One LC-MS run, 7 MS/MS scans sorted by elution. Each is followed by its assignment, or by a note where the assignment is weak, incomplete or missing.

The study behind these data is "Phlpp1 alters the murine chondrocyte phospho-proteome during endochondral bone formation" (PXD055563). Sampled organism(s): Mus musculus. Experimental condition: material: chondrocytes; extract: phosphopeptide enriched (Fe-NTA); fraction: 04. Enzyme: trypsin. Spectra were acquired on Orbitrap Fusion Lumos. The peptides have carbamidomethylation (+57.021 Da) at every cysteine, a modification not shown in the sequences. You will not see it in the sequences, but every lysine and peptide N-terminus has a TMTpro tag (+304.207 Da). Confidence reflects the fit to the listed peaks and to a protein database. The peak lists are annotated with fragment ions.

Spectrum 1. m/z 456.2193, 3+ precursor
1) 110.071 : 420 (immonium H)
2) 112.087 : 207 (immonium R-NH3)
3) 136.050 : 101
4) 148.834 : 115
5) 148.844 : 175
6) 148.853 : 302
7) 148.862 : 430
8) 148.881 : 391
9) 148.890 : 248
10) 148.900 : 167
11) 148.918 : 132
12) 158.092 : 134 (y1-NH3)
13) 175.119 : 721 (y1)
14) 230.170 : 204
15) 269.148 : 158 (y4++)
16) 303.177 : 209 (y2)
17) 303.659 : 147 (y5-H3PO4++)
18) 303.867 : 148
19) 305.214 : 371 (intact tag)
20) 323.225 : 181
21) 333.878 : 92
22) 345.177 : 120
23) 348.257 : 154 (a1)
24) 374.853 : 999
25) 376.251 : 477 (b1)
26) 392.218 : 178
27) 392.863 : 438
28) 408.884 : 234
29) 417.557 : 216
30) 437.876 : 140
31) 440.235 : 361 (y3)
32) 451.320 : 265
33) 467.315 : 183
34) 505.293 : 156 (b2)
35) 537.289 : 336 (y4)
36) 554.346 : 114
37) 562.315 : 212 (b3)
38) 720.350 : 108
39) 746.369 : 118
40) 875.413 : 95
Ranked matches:
1. AEGTS[+79.9663]PHQR 98%
Chemical formula: C47[13C]7H89N16[15N]2O21P | Monoisotopic mass: 1365.6363 Da | Cleavages seen: 7 of 8

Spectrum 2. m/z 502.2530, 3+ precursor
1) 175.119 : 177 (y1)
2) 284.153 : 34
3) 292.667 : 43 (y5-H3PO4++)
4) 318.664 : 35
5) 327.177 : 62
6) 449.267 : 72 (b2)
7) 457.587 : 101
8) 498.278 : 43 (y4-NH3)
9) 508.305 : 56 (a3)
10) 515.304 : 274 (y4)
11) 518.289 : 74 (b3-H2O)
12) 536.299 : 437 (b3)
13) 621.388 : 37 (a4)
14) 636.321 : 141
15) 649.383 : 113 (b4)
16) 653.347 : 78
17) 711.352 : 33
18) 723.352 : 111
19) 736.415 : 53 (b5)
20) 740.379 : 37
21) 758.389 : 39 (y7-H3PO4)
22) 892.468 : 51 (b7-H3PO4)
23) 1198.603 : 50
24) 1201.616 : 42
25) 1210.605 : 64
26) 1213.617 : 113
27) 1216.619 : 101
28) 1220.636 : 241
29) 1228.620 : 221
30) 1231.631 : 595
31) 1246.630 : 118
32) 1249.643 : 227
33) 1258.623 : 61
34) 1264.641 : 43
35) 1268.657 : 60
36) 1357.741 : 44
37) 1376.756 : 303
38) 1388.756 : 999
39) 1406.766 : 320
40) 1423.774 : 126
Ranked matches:
1. SGSISSS[+79.9663]PSRR 95%
Chemical formula: C51[13C]7H103N18[15N]2O24P | Monoisotopic mass: 1503.7367 Da | Cleavages seen: 6 of 10

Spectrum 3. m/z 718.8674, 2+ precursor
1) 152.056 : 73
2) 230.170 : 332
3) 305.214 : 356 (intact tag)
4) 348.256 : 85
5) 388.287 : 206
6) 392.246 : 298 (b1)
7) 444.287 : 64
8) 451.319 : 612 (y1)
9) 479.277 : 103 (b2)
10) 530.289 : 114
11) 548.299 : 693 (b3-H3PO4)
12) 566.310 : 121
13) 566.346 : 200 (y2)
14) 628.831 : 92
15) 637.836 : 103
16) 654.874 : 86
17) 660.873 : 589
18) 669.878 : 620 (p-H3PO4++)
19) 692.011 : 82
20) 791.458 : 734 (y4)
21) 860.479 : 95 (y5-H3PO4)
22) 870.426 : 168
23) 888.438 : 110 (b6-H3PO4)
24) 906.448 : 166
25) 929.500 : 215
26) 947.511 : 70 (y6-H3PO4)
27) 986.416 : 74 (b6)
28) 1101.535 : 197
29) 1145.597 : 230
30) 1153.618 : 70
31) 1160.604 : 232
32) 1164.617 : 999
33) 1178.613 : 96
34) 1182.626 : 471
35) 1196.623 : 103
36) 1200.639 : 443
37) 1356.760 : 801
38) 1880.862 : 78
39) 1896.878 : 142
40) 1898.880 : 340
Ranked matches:
1. SSS[+79.9663]PQDK 99%
Chemical formula: C45[13C]14H100N11[15N]4O23P | Monoisotopic mass: 1435.7205 Da | Cleavages seen: 5 of 6

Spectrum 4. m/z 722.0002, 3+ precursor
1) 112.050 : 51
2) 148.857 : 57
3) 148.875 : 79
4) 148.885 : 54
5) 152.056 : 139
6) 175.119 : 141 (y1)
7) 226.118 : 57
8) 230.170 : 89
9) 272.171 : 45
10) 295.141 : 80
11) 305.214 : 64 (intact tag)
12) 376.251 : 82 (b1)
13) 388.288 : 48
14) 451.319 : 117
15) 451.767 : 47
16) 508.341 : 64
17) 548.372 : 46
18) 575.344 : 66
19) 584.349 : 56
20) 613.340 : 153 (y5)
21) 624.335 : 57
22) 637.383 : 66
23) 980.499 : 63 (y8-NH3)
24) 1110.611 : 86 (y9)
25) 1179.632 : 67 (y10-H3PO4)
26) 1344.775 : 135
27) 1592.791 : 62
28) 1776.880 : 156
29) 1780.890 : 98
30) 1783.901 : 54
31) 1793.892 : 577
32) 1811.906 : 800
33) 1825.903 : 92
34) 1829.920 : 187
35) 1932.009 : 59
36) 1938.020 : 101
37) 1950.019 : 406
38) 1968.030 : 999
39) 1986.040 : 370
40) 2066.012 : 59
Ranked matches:
1. AS[+79.9663]SQES[+79.9663]INNRPNNLR 45%
2. ASS[+79.9663]QES[+79.9663]INNRPNNLR 35%
3. AS[+79.9663]S[+79.9663]QESINNRPNNLR 5%

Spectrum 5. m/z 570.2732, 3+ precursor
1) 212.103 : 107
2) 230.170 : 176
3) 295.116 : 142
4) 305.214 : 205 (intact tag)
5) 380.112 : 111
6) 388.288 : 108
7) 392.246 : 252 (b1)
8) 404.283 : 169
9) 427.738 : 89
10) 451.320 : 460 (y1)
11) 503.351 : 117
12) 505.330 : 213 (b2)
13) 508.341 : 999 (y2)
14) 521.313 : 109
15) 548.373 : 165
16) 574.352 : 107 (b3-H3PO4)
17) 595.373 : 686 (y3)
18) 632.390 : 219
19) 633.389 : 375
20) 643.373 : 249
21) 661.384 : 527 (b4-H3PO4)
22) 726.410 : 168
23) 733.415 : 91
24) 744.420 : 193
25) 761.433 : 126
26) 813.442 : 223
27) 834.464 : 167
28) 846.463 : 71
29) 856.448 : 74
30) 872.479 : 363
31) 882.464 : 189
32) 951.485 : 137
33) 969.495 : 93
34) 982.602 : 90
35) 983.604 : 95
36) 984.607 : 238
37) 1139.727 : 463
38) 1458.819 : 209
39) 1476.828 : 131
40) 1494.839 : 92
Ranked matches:
1. SLS[+79.9663]STS[+79.9663]SSGK 25%
2. SLS[+79.9663]STSS[+79.9663]SGK 15%
3. SLSS[+79.9663]TS[+79.9663]SSGK 15%
4. SLSS[+79.9663]TSS[+79.9663]SGK 10%
5. none of these 35%

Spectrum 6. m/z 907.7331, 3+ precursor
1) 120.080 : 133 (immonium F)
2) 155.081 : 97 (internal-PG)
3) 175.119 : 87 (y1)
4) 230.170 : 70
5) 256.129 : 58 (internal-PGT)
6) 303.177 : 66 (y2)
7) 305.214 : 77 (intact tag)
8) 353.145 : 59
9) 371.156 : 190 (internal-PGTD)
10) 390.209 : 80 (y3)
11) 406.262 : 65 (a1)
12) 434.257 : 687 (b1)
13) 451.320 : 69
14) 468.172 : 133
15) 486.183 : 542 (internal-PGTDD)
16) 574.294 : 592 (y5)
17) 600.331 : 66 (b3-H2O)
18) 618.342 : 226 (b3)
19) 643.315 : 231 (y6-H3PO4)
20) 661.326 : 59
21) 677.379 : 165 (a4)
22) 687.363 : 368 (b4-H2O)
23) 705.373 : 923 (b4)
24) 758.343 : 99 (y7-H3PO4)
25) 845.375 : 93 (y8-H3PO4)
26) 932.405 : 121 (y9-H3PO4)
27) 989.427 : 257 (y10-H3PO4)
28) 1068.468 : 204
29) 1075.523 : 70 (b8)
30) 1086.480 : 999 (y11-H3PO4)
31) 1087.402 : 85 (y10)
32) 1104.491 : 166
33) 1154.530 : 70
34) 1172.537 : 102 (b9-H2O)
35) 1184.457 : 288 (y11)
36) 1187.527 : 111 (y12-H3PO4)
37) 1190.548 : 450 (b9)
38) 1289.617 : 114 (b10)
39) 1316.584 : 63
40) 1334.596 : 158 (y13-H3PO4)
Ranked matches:
1. EPSSPGTDDVFTPGSSDS[+79.9663]PSSQR 95%
Chemical formula: C103[13C]7H171N28[15N]2O48P | Monoisotopic mass: 2720.1775 Da | Cleavages seen: 12 of 22

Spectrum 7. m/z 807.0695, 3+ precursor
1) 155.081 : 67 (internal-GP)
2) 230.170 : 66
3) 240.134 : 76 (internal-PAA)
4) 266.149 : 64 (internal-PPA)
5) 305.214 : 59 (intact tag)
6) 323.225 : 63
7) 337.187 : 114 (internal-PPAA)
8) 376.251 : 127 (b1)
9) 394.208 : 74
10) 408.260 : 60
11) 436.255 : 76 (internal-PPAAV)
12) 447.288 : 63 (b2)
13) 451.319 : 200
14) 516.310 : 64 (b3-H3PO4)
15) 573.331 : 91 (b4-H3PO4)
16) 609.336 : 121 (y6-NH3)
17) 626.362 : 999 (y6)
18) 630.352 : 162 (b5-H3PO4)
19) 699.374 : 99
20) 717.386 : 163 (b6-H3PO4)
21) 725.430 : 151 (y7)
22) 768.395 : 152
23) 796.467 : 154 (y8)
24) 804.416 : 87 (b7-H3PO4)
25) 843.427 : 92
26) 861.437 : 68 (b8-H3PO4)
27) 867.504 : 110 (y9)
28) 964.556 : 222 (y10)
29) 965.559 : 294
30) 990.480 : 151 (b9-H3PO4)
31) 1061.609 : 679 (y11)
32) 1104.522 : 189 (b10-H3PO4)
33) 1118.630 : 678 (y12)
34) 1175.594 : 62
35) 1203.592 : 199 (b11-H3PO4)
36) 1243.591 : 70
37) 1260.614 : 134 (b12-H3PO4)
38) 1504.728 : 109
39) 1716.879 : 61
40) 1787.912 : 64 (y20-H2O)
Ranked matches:
1. AAS[+79.9663]GGSSGENVGPPAAVPGPLSR 98%
Chemical formula: C93[13C]7H165N28[15N]2O37P | Monoisotopic mass: 2418.1865 Da | Cleavages seen: 9 of 22